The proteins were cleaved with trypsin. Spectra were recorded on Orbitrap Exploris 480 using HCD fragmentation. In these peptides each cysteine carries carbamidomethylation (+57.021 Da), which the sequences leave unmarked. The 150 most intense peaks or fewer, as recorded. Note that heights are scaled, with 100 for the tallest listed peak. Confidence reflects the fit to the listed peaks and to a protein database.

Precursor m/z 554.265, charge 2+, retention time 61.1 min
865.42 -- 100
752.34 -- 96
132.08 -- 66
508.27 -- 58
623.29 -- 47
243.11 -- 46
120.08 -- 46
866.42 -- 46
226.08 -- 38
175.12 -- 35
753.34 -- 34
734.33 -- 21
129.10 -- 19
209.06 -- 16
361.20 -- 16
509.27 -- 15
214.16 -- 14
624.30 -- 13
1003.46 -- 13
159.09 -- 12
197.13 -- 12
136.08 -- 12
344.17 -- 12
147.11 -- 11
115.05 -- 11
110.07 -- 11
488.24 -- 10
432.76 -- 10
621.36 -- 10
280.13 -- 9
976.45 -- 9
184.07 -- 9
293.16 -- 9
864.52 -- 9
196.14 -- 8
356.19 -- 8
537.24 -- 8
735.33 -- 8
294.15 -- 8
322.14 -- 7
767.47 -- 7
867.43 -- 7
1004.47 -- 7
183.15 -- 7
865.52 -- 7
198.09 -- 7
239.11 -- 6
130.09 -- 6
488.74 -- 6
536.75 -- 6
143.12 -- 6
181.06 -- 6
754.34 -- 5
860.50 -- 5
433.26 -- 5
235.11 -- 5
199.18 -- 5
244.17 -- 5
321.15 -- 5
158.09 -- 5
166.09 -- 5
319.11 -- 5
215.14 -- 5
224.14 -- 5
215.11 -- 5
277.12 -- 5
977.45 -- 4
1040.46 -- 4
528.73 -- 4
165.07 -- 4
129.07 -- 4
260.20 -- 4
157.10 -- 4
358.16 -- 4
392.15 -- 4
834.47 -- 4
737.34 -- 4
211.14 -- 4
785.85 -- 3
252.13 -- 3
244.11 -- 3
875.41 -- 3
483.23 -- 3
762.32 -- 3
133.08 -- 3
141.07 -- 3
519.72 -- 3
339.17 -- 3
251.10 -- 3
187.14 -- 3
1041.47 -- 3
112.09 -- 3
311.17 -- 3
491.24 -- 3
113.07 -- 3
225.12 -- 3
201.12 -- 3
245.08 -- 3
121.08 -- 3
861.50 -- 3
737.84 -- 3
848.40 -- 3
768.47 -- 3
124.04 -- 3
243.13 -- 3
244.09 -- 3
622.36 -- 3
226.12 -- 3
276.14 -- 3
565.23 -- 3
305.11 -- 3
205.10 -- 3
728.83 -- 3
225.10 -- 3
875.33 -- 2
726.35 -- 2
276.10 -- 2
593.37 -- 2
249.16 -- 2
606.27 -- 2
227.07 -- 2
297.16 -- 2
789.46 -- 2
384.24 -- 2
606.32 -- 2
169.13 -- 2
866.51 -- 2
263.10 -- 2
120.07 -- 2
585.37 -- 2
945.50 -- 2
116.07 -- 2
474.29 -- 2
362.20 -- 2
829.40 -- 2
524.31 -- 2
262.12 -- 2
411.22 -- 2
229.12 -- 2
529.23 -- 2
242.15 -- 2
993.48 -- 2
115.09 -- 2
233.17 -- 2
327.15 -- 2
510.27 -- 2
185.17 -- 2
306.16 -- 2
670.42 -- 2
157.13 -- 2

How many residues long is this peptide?
The peptide has 8 residues.

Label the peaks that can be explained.
865.42 y6+
752.34 y5+
508.27 y3+
623.29 y4+
243.11 b2+
120.08 immonium F
866.42 y6+ isotope
226.08 b2-NH3+
175.12 y1+
753.34 y5+ isotope
734.33 y5-H2O+
361.20 y2+
509.27 y3+ isotope
214.16 internal QL-CO
624.30 y4+ isotope
159.09 immonium W
344.17 y2-NH3+
488.24 y7-H2O++
976.45 y7-NH3+
356.19 b3+
735.33 y5-H2O+ isotope
867.43 y6+ 2nd isotope
488.74 y7-H2O++ isotope
754.34 y5+ 2nd isotope
235.11 internal DF-CO
158.09 y1-NH3+
215.14 internal LE-CO
215.11 a2+
977.45 y7-NH3+ isotope
358.16 internal LED
392.15 internal EDF
244.11 b2+ isotope
339.17 b3-NH3+
112.09 immonium R-NH3
491.24 y3-NH3+
225.12 internal LE-H2O
245.08 internal ED
121.08 immonium F isotope
243.13 internal LE
225.10 b2-H2O+
606.27 y4-NH3+
227.07 internal ED-H2O
263.10 internal DF
362.20 y2+ isotope
242.15 internal QL
993.48 y7+
510.27 y3+ 2nd isotope

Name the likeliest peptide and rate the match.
{"NQLEDFWR": "very high, 99%"}